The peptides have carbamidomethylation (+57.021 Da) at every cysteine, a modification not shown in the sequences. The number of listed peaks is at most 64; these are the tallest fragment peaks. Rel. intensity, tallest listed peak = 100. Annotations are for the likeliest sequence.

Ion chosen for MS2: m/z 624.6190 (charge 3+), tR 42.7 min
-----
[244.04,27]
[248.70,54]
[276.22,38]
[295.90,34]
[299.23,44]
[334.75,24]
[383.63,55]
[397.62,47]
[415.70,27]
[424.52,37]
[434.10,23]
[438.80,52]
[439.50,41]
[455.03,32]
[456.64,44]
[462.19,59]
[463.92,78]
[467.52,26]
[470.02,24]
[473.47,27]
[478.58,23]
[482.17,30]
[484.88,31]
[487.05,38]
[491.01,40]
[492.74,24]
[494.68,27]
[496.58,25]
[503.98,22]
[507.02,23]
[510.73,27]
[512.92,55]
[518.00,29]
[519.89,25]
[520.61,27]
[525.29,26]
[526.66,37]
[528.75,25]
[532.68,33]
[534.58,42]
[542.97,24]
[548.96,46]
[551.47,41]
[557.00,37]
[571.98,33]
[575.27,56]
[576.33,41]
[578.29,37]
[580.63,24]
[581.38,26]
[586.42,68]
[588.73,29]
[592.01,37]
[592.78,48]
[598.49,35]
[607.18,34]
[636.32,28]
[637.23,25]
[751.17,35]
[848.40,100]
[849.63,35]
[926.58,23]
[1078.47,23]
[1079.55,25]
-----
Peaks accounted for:
276.22 → y2
462.19 → y4
636.32 → y6
751.17 → y7
848.40 → y8
424.52 → y8 2+
1078.47 → y10
512.92 → b8 2+
415.70 → y8-H2O 2+
248.70 → b4-H3PO4 2+
463.92 → b8-H3PO4 2+
503.98 → b8-H2O 2+
592.01 → precursor-H3PO4 3+
Ranking:
- RRNS(+79.97)TVTEPDSSGETR - fair
- RRNST(+79.97)VTEPDSSGETR - speculative
Organism: Saccharomyces cerevisiae

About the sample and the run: The sample analysed here came from Saccharomyces cerevisiae. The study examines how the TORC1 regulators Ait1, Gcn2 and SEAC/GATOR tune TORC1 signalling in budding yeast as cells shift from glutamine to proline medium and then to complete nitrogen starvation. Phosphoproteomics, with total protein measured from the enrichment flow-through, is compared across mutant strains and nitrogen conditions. The digesting enzyme was trypsin. Which instrument? Orbitrap Fusion Lumos. MS2 resolution: low (0.5 m/z tolerance).